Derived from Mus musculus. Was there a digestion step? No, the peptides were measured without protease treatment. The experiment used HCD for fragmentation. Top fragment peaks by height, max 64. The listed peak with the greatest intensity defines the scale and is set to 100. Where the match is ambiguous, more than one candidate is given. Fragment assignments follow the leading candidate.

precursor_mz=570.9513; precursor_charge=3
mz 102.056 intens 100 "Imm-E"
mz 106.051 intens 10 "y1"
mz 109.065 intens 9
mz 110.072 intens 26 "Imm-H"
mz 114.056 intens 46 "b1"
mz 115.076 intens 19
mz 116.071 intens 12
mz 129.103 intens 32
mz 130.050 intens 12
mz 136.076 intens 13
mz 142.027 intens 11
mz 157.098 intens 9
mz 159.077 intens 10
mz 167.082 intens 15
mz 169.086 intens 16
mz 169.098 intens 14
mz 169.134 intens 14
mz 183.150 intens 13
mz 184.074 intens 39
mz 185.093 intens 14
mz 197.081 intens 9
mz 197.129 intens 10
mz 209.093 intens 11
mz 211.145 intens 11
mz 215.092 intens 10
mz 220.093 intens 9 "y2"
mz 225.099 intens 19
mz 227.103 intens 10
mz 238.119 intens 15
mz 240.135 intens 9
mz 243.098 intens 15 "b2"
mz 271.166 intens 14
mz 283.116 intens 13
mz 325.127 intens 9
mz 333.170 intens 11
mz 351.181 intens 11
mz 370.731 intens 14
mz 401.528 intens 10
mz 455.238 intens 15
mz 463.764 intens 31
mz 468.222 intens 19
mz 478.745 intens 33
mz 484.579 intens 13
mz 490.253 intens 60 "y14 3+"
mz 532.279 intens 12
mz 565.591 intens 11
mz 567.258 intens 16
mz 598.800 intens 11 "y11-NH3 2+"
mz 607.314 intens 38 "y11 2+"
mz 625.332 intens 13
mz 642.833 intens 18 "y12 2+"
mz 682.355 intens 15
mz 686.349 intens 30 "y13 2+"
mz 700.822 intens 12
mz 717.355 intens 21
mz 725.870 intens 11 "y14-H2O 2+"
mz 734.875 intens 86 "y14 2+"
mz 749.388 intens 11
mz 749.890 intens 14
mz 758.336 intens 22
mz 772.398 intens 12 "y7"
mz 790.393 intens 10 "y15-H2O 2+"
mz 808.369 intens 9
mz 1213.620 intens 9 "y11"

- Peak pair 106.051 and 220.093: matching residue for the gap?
  Gap: 114.042 | Match: asparagine (N) | Residue mass: 114.043

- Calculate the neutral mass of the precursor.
  Computed: 1709.832 Da. Method: (m/z − 1.00728) × 3.

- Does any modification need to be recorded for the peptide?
  Yes. Modification list: acetylation on the N-terminus.

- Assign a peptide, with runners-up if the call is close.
  [Acetyl]-AEPSAPESKHKSSLNS (0.99)